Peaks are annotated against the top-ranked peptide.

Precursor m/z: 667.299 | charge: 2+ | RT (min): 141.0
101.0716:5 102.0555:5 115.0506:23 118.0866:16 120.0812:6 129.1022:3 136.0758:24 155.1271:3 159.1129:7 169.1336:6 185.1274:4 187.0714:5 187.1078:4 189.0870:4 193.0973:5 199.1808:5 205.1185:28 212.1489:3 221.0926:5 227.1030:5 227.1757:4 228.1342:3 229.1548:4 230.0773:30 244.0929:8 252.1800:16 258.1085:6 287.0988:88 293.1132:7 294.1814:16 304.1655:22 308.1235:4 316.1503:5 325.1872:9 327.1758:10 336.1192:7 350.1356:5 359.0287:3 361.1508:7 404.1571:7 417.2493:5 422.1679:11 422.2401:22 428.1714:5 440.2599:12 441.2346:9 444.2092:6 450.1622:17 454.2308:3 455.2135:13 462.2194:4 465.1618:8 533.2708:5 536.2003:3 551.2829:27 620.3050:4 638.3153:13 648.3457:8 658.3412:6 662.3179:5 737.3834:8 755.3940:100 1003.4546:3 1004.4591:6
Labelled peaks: 118.0866 = y1 +V, 205.1185 = y2 +S, 462.2194 = y4 +QE, 658.3412 = y6 +PV, 755.3940 = y7 +P, 115.0506 = b1 +(+43.01)-A, 230.0773 = b2 +D, 287.0988 = b3 +G, 450.1622 = b4 +Y, 187.1078 = y2-18, 316.1503 = y3-18, 444.2092 = y4-18, 737.3834 = y7-18, 422.1679 = a4, 193.0973 = GY-28 internal, 221.0926 = GY internal, 227.1030 = EP internal, 228.1342 = VQ internal, 258.1085 = QE internal, 293.1132 = YE internal, 294.1814 = PPV internal, 325.1872 = PVQ internal, 336.1192 = DGY internal, 350.1356 = GYE internal, 422.2401 = PPVQ internal, 454.2308 = PVQE internal, 465.1618 = DGYE internal, 551.2829 = PPVQE internal, 638.3153 = PPVQES internal, 101.0716 = Imm-Q, 102.0555 = Imm-E, 136.0758 = Imm-Y
Rank 1: (+43.01)-ADGYEPPVQESV
How sure: 99%
Modified residues: carbamylation on the N-terminus | Calculated monoisotopic mass: 1332.5834 Da | Explained intensity: 71% | Backbone bonds with an ion: 9 of 11 | Taxon: Homo sapiens | Precursor neutral mass: 1332.583 Da | Residues whose order the peaks leave open: P7-V8, Q9-E10

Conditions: Sample source (organism): Homo sapiens. Sample conditions: material: cells; strain: 143B.TK- and its rho0 derivative (mixed); method: SILAC labelling, Q Exactive; silac mix: rho0 cells versus parental 143B.TK- cells. Ions fragmented via HCD.